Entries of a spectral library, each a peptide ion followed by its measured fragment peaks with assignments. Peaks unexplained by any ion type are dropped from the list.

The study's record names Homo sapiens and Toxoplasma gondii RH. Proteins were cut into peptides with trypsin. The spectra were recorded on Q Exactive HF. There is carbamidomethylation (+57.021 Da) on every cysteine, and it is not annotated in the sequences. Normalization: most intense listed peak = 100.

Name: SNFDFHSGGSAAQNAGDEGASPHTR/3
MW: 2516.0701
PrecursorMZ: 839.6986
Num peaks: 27
110.072 1 immonium H
175.119 3 y1
202.083 2 b2
276.165 1 y2
302.099 1 internal GDE
447.150 2 b4-17
464.179 2 b4
485.220 1 y9^2+
510.279 15 y4
545.230 1 b11-18^2+
549.251 2 y11^2+
554.224 2 b11^2+
589.753 3 b12^2+
597.315 11 y5
661.294 5 y13-18^2+
668.354 10 y6
725.371 37 y7
854.413 43 y8
892.351 5 b8
969.438 26 y9
1018.411 14 b10-18
1026.464 100 y10
1097.502 47 y11
1107.459 33 b11
1178.490 33 b12
1194.503 13 y12-17
1211.536 40 y12
Match confidence: confident, 99%

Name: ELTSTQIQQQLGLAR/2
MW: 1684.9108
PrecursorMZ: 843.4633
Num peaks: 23
175.119 7 y1
215.140 6 a2
243.134 4 b2
246.157 2 y2
284.198 2 internal LGL
299.172 3 internal QLG
326.171 6 b3-18
344.185 1 b3
359.241 1 y3
413.205 2 b4-18
416.262 10 y4
529.348 8 y5
642.307 3 b6-18
657.412 14 y6
756.376 8 b7-17
768.439 4 y7-17
785.468 25 y7
896.493 19 y8-17
913.524 100 y8
1026.606 82 y9
1154.675 57 y10
1255.724 41 y11
1443.799 20 y13
Match confidence: confident, 99%

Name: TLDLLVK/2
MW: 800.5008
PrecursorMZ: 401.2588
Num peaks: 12
129.103 18 y1-18
130.087 10 y1-17
147.113 21 y1
187.144 53 a2
197.129 13 b2-18
215.140 6 b2
246.181 15 y2
330.168 5 b3
359.266 11 y3
472.352 13 y4
587.374 100 y5
700.463 25 y6
Match confidence: confident, 99%

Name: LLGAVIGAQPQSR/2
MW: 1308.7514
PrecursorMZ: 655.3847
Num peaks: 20
175.120 3 y1
199.181 4 a2
227.176 2 b2
228.135 4 internal GAV
242.151 3 internal LGA
284.197 5 b3
341.220 6 internal LGAV
355.234 6 b4
426.311 5 a5
454.304 5 b5
470.236 5 y4-17
487.263 14 y4
598.302 2 y5-17
615.327 5 y5
686.362 10 y6
743.381 88 y7
856.465 100 y8
955.534 42 y9
1026.569 7 y10
1083.594 79 y11
Match confidence: confident, 99%

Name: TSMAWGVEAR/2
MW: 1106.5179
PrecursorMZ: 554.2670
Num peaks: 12
104.054 2 immonium M
159.092 5 immonium W
175.119 8 y1
189.087 3 b2
246.157 6 y2
302.117 6 b3-18
320.126 3 b3
531.289 47 y5
545.257 16 precursor-18^2+
717.366 100 y6
788.406 74 y7
919.447 43 y8
Match confidence: confident, 99%